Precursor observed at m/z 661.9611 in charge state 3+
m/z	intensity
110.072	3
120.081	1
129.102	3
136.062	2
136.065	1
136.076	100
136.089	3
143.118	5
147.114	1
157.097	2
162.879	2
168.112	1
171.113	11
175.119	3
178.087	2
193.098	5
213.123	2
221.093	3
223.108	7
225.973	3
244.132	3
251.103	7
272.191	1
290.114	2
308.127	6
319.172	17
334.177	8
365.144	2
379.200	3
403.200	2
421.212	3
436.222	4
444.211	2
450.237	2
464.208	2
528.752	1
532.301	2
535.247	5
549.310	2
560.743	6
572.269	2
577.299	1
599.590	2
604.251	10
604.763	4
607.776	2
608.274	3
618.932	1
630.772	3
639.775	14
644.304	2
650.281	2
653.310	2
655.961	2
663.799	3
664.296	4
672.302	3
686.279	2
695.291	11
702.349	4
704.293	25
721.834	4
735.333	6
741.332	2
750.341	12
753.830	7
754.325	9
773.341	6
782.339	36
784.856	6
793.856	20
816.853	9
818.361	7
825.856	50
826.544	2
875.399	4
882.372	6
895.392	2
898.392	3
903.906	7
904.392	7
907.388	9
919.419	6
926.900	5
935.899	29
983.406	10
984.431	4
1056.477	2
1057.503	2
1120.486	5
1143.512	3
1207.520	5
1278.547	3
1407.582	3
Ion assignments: 175.119 (y1) | 319.172 (y3) | 535.247 (y5) | 664.296 (y6) | 735.333 (y7) | 882.372 (y8) | 983.406 (y9) | 1120.486 (y10) | 560.743 (y10^2+) | 1207.520 (y11) | 604.251 (y11^2+) | 1278.547 (y12) | 639.775 (y12^2+) | 1407.582 (y13) | 704.293 (y13^2+) | 753.830 (y14^2+) | 782.339 (y15^2+) | 825.856 (y16^2+) | 907.388 (y17^2+) | 935.899 (y18^2+) | 171.113 (b2) | 334.177 (b3) | 421.212 (b4) | 577.299 (b6) | 818.361 (y8-CH4SO) | 919.419 (y9-CH4SO) | 1056.477 (y10-CH4SO) | 607.776 (y12-CH4SO^2+) | 630.772 (y12-H2O^2+) | 695.291 (y13-H2O^2+) | 721.834 (y14-CH4SO^2+) | 750.341 (y15-CH4SO^2+) | 773.341 (y15-H2O^2+) | 793.856 (y16-CH4SO^2+) | 816.853 (y16-H2O^2+) | 898.392 (y17-H2O^2+) | 903.906 (y18-CH4SO^2+) | 926.900 (y18-H2O^2+) | 403.200 (b4-H2O) | 143.118 (a2) | 655.961 (precursor-H2O^3+) | 129.102 (internal GV-CO) | 157.097 (internal GV) | 193.098 (internal GY-CO) | 221.093 (internal GY) | 223.108 (internal YS-CO) | 244.132 (internal SGV) | 251.103 (internal YS) | 290.114 (internal GYS-H2O) | 308.127 (internal GYS) | 365.144 (internal GYSG) | 110.072 (imm. H) | 136.076 (imm. Y) | 754.325 (y14^2+ 13C)
Putative peptide: LGYSGVEASHTM(+15.99)AETDSGR 0.99
Formula: C80H126N24O33S | Monoisotopic mass: 1982.8640 Da | Mass error: -1.3 ppm | Bonds covered: 16 of 18 | Residues the ladder does not order: T15-D16, S17-G18

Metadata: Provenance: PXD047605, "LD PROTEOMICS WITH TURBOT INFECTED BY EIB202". Sampled organism(s): Scophthalmus maximus. Recorded for this sample: material: liver lipid droplets; time: 48 hours post-injection; treatment: PBS injection (control). The protease here was trypsin. MS2 spectra: HCD, acquired on Q Exactive HF.